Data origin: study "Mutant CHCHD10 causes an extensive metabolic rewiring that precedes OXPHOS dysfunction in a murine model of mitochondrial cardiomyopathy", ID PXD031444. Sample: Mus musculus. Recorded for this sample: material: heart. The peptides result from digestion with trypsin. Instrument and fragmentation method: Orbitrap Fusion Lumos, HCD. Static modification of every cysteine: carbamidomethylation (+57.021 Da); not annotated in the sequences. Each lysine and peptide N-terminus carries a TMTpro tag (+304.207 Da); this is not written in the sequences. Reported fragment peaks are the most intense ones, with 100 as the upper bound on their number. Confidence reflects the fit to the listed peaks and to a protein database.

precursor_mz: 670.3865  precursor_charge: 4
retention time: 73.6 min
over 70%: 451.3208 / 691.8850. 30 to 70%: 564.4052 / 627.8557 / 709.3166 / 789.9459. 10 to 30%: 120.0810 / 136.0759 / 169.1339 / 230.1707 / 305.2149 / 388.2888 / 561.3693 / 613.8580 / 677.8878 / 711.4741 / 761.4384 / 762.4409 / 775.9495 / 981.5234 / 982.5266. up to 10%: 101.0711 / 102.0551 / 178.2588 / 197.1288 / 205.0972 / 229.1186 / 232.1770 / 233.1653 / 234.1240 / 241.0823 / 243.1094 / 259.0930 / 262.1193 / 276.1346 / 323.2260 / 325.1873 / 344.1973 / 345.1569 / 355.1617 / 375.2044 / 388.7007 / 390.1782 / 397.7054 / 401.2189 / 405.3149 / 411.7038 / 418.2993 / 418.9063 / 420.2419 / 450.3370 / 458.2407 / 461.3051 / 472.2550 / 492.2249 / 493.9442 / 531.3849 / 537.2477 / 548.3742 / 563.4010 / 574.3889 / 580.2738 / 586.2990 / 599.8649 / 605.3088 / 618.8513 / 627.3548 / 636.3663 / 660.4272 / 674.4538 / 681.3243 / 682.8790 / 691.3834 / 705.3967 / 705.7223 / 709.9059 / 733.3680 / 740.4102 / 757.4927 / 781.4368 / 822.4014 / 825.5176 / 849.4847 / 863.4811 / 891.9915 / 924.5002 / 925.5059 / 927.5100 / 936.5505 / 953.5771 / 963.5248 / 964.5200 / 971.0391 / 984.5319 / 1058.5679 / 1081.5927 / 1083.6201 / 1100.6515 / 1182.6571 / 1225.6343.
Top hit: DCEIKQPVFGANFIK - high
PTMs: only the fixed ones | Chemical formula: C104[13C]21H199N23[15N]6O32S | Calculated monoisotopic mass: 2677.5083 Da | Precursor mass error: +3.2 ppm | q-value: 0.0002 | Organism: Mus musculus | Measured neutral mass: 2677.517 Da
Marked peaks:
* 101.07 = imm(Q)
* 102.06 = imm(E)
* 120.08 = imm(F)
* 169.13 = internal PV-CO
* 197.13 = internal PV
* 205.10 = internal FG
* 234.12 = internal NF-CO
* 243.11 = internal GAN
* 262.12 = internal NF
* 276.13 = internal FGA
* 305.21 = tag ion
* 325.19 = internal QPV
* 344.20 = internal PVF
* 375.20 = internal NFI
* 390.18 = internal FGAN
* 401.22 = internal PVFG
* 420.24 = b1
* 451.32 = y1
* 472.26 = internal QPVF
* 561.37 = internal KQ
* 564.41 = y2
* 580.27 = b2
* 586.30 = internal PVFGAN
* 618.85 = b5-H2O(2+)
* 627.86 = b5(2+)
* 674.45 = internal IKQ
* 681.32 = a3
* 682.88 = b6-H2O(2+)
* 691.89 = b6(2+)
* 709.32 = b3
* 711.47 = y3
* 740.41 = b7(2+)
* 757.49 = internal KQPV
* 781.44 = b8-NH3(2+)
* 789.95 = b8(2+)
* 822.40 = b4
* 825.52 = y4
* 863.48 = b9(2+)
* 891.99 = b10(2+)
* 927.51 = b11(2+)
* 936.55 = y6-NH3
* 953.58 = y6
* 984.53 = b12(2+)
* 1083.62 = y7-NH3
* 1100.65 = y7